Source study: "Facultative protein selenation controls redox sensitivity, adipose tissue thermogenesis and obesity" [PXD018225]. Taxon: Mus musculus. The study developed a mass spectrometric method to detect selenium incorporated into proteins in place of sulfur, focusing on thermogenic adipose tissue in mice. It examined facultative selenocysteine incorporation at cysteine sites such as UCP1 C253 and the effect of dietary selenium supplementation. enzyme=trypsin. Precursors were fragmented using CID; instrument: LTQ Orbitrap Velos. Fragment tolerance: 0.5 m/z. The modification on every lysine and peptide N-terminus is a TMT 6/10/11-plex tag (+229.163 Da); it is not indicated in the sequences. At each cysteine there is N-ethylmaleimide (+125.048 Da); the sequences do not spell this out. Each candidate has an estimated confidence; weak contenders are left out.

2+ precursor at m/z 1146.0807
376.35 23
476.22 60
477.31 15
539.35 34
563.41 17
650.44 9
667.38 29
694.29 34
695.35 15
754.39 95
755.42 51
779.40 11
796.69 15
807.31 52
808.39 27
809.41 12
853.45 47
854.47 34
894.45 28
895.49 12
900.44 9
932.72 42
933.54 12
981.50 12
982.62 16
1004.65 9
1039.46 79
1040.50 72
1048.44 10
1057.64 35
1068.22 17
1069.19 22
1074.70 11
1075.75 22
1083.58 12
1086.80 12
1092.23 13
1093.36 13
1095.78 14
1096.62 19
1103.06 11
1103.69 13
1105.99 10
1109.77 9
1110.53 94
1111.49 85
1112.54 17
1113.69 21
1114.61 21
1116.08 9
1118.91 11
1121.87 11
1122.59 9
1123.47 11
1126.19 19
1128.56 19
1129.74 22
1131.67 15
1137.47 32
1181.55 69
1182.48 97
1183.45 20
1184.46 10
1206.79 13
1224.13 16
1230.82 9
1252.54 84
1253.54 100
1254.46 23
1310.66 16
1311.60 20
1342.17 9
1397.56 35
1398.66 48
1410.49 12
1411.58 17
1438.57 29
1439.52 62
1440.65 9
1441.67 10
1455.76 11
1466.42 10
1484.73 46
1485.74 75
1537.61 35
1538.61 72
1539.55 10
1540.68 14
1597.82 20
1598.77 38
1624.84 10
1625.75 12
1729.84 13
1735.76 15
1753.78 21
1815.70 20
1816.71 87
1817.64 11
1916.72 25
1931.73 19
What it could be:
  MDSMLSSEAAWVSQYK	0.99
Mods: only the fixed ones
Calculated mass: 2290.1379 Da
Intensity explained: 40%
Protein match: RAD50-interacting protein 1 (Rint1, Q8BZ36)
Position in protein: 450-465
Taxon: Mus musculus
Measured neutral mass: 2290.147 Da
Order not shown by the fragments: M1-D2, S3-M4, E8-A9
Labelled peaks:
- y4, 754.39
- y7, 1110.53
- b10, 1252.54
- y6, 1039.46
- y8 or b9, 1181.55
- b2, 476.22
- b5, 807.31
- y4 M+1, 755.42
- y5, 853.45
- y11, 1484.73
- b12, 1537.61
- y10, 1397.56
- b4, 694.29
- y2, 539.35
- precursor-H2O++, 1137.47
- y3, 667.38
- b11, 1438.57
- b6, 894.45
- b5 M+1, 808.39
- y1, 376.35
- y12, 1597.82
- y9, 1310.66
- b2 M+1, 477.31
- b4 M+1, 695.35
- b14-NH3, 1735.76
- b7, 981.50
- b6 M+1, 895.49
- b13 M+1, 1625.75
- a5, 779.40
- b13, 1624.84